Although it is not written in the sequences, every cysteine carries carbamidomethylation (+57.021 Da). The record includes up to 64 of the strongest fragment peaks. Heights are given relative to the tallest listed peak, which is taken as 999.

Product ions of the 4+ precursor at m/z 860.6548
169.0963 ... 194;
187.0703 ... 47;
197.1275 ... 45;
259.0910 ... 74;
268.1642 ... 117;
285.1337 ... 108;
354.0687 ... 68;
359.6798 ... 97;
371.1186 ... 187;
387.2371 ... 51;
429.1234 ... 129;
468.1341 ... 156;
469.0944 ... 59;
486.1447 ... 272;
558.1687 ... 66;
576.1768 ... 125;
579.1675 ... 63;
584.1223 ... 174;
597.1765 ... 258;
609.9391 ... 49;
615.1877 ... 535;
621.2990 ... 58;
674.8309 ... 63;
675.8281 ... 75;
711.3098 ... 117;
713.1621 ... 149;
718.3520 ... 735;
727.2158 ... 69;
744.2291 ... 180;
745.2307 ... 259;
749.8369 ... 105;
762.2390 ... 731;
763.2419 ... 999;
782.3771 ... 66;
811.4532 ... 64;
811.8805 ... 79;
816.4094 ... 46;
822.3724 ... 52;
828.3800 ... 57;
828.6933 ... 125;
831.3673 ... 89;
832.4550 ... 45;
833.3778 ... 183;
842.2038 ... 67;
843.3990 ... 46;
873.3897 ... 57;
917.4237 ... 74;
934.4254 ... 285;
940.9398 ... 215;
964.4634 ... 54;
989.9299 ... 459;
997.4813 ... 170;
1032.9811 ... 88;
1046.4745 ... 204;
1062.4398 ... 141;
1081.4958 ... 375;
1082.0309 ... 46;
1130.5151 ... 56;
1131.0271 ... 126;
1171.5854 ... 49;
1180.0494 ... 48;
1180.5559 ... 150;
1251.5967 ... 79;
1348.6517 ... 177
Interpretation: FHEDLS(ph)PRPPLEYTTDIPAVFTDPSVMER (prob. 99%)
Modified residues: phosphorylation on S6; Theoretical neutral mass: 3438.5843 Da; Mass error: +1.7 ppm; Intensity explained: 44%; Bond coverage: 13 of 28; Stretches of unproven order: F1-H2, E3-R8, P9-E12, T14-D16, S25-R29
Ion assignments:
621.2990 y5
718.3520 y6 +P
359.6798 y6++
833.3778 y7 +D
934.4254 y8 +T
1081.4958 y9 +F
1180.5559 y10 +V
1251.5967 y11 +A
1348.6517 y12 +P
674.8309 y12++
285.1337 b2 +FH
1062.4398 b8
749.8369 b12++
831.3673 b13++ +Y
989.9299 b16++ +TTD
1046.4745 b17++ +I
1130.5151 b19++ +PA
1180.0494 b20++ +V
711.3098 b6-H3PO4
964.4634 b8-H3PO4
782.3771 b13-H3PO4++
940.9398 b16-H3PO4++
997.4813 b17-H3PO4++
169.0963 int(PA)
268.1642 int(PAV)
1131.0271 b19++ M+1

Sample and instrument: Species in the dataset: Saccharomyces cerevisiae and Homo sapiens. The sample: extract: phosphopeptides (Fe(III)-IMAC enrichment). Which instrument? Orbitrap Fusion Lumos.